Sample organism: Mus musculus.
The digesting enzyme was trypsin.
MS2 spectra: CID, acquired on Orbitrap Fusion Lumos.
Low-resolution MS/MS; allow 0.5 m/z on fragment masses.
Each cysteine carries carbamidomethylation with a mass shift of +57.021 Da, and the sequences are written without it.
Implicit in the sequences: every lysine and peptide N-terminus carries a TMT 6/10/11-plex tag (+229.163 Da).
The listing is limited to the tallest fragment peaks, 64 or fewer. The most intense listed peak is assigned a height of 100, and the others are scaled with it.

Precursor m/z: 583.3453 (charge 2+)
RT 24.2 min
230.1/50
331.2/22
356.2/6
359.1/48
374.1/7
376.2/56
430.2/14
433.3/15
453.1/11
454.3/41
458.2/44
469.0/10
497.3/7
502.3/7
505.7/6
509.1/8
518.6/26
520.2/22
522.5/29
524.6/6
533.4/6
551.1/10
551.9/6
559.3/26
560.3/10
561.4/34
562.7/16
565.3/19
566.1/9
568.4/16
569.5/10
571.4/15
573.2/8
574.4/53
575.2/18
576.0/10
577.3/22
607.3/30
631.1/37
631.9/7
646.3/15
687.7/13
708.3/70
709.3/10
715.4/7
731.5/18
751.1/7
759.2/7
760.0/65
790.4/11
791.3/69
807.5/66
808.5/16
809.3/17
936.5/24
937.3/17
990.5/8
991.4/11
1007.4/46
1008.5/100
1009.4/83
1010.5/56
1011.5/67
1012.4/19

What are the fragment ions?
y1 +K 376.2
y2 +G 433.3
y3 +S 520.2
y4 +S 607.3
y5 +T 708.3
y6 +V 807.5
b1 +E 359.1
b2 +V 458.2
b3 +T 559.3
b4 +S 646.3
b6 +SG 790.4
y3-H2O 502.3
b5-H2O 715.4
a1 331.2
a2 430.2
p-H2O²⁺ 574.4
b3 M+1 560.3
y5 M+1 709.3
y6 M+1 808.5

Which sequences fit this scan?
  EVTSSGK - 0.99

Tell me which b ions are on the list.
b1, b2, b3, b4 and b6.